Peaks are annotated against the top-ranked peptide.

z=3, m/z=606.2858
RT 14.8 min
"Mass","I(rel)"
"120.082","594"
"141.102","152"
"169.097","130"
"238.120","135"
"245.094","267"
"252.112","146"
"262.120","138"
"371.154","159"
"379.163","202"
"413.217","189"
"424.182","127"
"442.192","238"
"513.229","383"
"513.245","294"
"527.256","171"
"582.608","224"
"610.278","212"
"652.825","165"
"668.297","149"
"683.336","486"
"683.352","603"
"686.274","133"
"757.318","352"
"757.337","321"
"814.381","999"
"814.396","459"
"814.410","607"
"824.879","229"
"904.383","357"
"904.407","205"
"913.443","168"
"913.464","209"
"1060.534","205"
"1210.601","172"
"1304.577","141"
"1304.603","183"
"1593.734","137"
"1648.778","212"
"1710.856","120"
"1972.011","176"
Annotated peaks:
413.22  y3 +HEK
527.26  y4 +N
683.35  y6 +GV
814.38  y7 +M
913.46  y8 +V
1060.53  y9 +F
1304.60  y11 +PM[Oxidation]
652.83  y11(2+)
1648.78  y15
824.88  y15(2+)
582.61  y16(3+) +P
169.10  b2 +AP
442.19  b5 +SAD
513.23  b6 +A
610.28  b7 +P
757.32  b8 +M[Oxidation]
904.38  b9 +F
238.12  b3-18
424.18  b5-18
141.10  a2
245.09  int(PM[Oxidation])
252.11  int(NH)
371.15  int(PSAD)
120.08  imm. F
Putative peptide: APSADAPM[Oxidation]FVMGVNHEK (98%)
Chemical formula: C78H121N21O25S2
Calculated monoisotopic mass: 1815.8284 Da
Precursor mass error: +3.9 ppm
Matched intensity: 63%
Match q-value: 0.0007
Protein's organism: Homo sapiens

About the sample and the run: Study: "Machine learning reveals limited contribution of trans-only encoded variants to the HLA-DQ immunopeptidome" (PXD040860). The sample was obtained from Homo sapiens. The sample: run type: fraction series; strain: IHW09075; material: HLA-homozygous B lymphoblastoid cells; medium: RPMI with 15% fetal bovine serum and sodium pyruvate; extract: HLA-DQ-bound peptides (SPVL3 antibody affinity eluate); fraction: RP-HPLC fraction 21. Digestion enzyme: none used. Tandem mass spectra were obtained on TripleTOF 5600.